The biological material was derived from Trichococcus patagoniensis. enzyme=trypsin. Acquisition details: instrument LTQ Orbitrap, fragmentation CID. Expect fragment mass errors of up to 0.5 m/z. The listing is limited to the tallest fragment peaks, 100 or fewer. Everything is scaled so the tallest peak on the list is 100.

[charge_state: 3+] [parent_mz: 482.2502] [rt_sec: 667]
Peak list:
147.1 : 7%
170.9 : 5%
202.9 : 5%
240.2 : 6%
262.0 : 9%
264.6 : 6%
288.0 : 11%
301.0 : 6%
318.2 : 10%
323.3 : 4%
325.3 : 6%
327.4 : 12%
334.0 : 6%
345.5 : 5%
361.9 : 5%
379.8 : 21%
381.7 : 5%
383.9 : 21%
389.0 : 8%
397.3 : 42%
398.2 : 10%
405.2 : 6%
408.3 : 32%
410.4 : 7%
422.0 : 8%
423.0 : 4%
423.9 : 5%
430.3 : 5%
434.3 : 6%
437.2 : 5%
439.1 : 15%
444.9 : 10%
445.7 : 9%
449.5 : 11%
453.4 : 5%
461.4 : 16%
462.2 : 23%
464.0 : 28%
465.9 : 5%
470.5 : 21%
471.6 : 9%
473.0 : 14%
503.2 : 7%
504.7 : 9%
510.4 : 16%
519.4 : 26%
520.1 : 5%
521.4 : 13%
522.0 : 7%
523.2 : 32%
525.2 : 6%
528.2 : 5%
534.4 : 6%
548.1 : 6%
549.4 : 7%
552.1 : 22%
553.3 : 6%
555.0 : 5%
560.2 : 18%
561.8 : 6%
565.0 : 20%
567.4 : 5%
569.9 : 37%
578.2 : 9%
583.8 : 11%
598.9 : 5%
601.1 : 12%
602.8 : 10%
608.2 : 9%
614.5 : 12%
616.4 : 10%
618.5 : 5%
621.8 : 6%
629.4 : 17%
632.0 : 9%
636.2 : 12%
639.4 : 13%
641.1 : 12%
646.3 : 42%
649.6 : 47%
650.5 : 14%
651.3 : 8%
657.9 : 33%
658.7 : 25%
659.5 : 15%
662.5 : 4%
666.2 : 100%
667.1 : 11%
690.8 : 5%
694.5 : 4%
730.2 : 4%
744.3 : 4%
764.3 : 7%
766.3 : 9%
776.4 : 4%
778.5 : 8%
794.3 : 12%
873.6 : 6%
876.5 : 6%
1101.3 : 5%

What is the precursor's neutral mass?
1443.729 Da, from (m/z − 1.00728) × 3.

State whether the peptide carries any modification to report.
Yes, it has carbamidomethylation on C11.

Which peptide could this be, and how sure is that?
* IGRPQNQKDTC(+57.02)K - 0.99

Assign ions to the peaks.
666.2 = y11++ or b6, 649.6 = b11++, 397.3 = b7++, 569.9 = b10++, 408.3 = y3, 523.2 = y4, 519.4 = b9++, 462.2 = b8++, 552.1 = b5, 794.3 = b7, 147.1 = y1, 553.3 = b5 13C, 170.9 = b2, 776.4 = b7-H2O

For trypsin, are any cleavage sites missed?
1 (after K8).